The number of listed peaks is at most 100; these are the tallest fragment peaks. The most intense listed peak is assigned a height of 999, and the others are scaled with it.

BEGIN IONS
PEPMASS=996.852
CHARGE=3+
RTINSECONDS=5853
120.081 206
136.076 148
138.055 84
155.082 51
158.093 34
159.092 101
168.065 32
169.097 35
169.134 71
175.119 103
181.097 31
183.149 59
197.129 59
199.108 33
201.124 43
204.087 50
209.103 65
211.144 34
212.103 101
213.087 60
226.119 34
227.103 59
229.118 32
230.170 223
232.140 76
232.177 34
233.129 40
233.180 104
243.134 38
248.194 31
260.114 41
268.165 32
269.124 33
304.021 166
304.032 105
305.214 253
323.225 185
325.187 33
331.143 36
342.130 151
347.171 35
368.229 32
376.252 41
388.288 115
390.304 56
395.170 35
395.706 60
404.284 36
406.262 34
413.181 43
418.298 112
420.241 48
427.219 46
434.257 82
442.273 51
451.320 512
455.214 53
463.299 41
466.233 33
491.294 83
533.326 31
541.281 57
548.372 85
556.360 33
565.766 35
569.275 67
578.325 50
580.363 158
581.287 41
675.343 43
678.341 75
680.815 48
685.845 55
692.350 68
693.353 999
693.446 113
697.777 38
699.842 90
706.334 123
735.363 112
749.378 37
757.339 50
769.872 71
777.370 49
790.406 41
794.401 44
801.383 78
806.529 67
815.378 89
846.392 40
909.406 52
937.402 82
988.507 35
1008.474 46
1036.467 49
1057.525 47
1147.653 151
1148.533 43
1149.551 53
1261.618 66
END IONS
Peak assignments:
y1 +K(+304.21): 451.320
y2 +E: 580.363
y3 +L: 693.446
y4 +I: 806.529
y7 +PED: 1147.653
b1 +(+304.21)-W: 491.294
b2 +S: 578.325
b3 +D: 693.353
b4 +P: 790.406
b6 +PT: 988.507
b7 +C(+57.02): 1148.533
b8 +L: 1261.618
b9++ +H: 699.842
b10++ +A: 735.363
b11++ +C(+57.02): 815.378
b3-H2O: 675.343
a1: 463.299
internal AC(+57.02)V: 331.143
internal PED: 342.130
internal IPED: 455.214
internal PPTC(+57.02)L: 569.275
internal PPTC(+57.02)LH: 706.334
imm. W: 159.092
tag ion: 305.214
Sequence: (+304.21)-WSDPPTC(+57.02)LHAC(+57.02)VIPEDILEK(+304.21)
Posterior probability: 0.99
Formula: C121[13C]14H212N28[15N]4O39S2
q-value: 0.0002
Source protein: Complement factor H-related 1 (Cfhr1, F7ESI5)
Measured neutral mass: 2987.534 Da
Residues whose order the peaks leave open: P5-T6, V12-I13, P14-D16

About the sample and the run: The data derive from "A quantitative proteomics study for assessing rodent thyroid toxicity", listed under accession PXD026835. The biological source of the sample is Rattus norvegicus. Enzymatic digestion was performed using trypsin. The mass spectrometer used was Q Exactive HF, with HCD as the fragmentation method.